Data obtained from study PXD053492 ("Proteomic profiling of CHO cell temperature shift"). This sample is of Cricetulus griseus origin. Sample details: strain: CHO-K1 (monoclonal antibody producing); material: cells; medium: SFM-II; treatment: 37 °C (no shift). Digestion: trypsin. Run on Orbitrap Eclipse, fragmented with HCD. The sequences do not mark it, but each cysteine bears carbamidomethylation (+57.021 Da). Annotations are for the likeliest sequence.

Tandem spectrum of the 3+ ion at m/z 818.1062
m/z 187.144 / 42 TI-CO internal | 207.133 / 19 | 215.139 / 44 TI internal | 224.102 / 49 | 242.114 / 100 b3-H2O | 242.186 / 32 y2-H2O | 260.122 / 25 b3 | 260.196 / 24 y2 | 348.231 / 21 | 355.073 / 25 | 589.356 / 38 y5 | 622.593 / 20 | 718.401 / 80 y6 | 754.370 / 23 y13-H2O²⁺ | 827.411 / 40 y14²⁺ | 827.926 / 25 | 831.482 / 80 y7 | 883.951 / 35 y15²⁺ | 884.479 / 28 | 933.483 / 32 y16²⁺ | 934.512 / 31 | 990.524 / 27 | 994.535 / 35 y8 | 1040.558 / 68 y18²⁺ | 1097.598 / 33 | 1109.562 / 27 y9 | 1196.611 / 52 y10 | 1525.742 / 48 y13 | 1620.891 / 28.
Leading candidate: GTTITLVLKEEASDYLELDTIK
Posterior probability: 0.99
Alternatives: none found
Precursor mass error: -1.2 ppm
Intensity explained: 73%
Backbone bonds with an ion: 13 of 21
Protein: Endoplasmin (Hsp90b1, G3HQM6)
Location: 244-265
Species: Cricetulus griseus
Residues the ladder does not order: G1-T3, T5-L6, E10-A12, L18-T20, I21-K22